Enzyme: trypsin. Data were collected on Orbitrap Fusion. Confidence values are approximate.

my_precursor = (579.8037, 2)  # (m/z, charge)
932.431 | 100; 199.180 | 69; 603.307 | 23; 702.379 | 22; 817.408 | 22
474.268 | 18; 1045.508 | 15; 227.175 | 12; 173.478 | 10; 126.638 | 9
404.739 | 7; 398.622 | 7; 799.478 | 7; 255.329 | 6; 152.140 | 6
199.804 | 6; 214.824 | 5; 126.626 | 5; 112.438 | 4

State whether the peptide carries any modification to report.
None.

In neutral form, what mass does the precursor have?
1157.593 Da, the result of (m/z minus 1.00728) times 2.

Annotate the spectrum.
474.268 -> y4 | 603.307 -> y5 | 702.379 -> y6 | 817.408 -> y7 | 932.431 -> y8 | 1045.508 -> y9 | 227.175 -> b2 | 199.180 -> a2

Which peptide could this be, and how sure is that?
LLDDVEGIER (99%)

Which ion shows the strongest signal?
m/z 932.431 is identified as y8, representing the last 8 residues (DDVEGIER), charge 1+.